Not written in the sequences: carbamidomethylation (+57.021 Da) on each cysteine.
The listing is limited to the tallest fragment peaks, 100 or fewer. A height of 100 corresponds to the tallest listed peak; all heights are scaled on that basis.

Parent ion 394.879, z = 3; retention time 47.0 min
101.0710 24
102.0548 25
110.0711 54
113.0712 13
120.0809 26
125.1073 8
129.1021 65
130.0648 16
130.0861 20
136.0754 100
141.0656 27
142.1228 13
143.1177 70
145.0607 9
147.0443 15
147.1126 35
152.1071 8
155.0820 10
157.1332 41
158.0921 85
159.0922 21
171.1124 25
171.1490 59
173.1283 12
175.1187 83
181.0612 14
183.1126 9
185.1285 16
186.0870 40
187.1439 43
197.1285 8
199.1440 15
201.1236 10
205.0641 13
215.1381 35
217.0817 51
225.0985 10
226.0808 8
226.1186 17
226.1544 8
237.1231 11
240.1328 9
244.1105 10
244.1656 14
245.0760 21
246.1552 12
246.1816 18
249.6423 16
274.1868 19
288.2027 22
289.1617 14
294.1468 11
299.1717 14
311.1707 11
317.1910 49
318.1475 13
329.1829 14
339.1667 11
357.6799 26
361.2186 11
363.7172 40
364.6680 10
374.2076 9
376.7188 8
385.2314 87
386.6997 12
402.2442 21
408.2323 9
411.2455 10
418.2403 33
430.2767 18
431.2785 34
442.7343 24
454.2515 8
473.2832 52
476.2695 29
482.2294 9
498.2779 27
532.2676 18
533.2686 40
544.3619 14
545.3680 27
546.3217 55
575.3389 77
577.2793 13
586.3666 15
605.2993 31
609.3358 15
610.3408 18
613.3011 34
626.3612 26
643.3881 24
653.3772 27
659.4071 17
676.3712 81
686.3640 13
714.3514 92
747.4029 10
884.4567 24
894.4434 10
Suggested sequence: NALGITDSHVR (0.99)
Chemical formula: C49H83N17O17 | Theoretical neutral mass: 1181.6153 Da | Explained intensity: 21% | Bonds covered: 8 of 10 | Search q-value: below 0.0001 | Observed mass: 1181.615 Da | Residues whose order the peaks leave open: N1-A2, G4-I5
Labelled peaks: 714.3514 (y6); 158.0921 (a2); 175.1187 (y1); 110.0711 (immonium H); 186.0870 (b2); 613.3011 (y5); 498.2779 (y4); 357.6799 (y6^2); 442.7343 (y8^2); 884.4567 (y8); 274.1868 (y2); 249.6423 (y4^2); 299.1717 (b3); 339.1667 (b4-NH3); 411.2455 (y3)
Likely also present: M(ox)GLALNR (2+), giving 205.0641 (b2); 289.1617 (y2); 318.1475 (b3); 402.2442 (y3); 473.2832 (y4); 586.3666 (y5); 643.3881 (y6)

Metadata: Cleaved with trypsin. Run on Orbitrap Exploris 480, fragmented with HCD.